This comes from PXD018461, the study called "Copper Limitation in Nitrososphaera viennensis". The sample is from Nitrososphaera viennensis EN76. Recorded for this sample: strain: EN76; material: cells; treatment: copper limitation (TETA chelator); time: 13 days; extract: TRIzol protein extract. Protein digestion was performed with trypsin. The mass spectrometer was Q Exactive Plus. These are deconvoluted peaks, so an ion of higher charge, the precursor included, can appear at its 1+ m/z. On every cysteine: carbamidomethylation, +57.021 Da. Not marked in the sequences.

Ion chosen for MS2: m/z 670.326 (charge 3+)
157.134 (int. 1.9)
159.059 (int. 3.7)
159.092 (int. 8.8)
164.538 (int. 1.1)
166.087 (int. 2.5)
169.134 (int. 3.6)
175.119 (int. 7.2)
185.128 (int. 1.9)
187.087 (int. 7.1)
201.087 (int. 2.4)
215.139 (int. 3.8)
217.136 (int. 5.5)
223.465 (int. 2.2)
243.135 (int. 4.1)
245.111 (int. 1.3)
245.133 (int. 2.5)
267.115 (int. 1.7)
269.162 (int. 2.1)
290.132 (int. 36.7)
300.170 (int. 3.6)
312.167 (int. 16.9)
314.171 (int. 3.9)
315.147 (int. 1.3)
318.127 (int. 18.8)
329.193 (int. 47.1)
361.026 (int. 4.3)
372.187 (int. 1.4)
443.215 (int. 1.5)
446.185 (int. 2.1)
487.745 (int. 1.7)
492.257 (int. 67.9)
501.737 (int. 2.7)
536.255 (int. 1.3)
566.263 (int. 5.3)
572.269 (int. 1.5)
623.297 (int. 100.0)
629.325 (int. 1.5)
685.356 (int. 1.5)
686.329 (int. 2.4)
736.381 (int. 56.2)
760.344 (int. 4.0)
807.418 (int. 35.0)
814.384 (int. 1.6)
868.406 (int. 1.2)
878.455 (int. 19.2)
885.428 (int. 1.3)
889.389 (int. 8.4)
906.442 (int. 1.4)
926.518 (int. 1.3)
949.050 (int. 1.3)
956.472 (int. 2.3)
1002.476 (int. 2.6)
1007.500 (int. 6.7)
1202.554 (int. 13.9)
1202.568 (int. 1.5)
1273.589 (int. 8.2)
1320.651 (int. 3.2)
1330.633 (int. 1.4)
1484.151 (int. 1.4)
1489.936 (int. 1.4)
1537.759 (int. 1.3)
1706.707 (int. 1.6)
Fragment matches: 175.119 (y1 +R) | 329.193 (y3 +PG) | 492.257 (y4 +Y) | 623.297 (y5 +M) | 736.381 (y6 +L) | 807.418 (y7 +A) | 878.455 (y8 +A) | 1007.500 (y9 +E) | 1320.651 (y12 +AEL) | 318.127 (b2 +MW) | 446.185 (b3 +Q) | 760.344 (b6 +DKA) | 889.389 (b7 +E) | 1002.476 (b8 +L) | 501.737 (b8^2+) | 566.263 (b9^2+ +E) | 1202.554 (b10 +A) | 1273.589 (b11 +A) | 312.167 (y3-NH3) | 290.132 (a2) | 157.134 (int AL-CO) | 185.128 (int AL) | 201.087 (int AE) | 215.139 (int EL-CO) | 217.136 (int LM-CO) | 243.135 (int EL) | 245.133 (int LM) | 314.171 (int AEL) | 315.147 (int WQ) | 372.187 (int QDK) | 443.215 (int AELE) | 159.092 (imm W)
Hits:
1. MWQDKAELEAALMYPGR (0.99)
Modified residues: none | Molecular formula: C89H137N23O26S2 | Monoisotopic mass: 2007.9547 Da | Explained intensity: 89% | Cleavages seen: 13 of 16 | Organism: Nitrososphaera viennensis | Observed mass: 2007.956 Da | Stretches of unproven order: M1-W2, D4-K5, P15-G16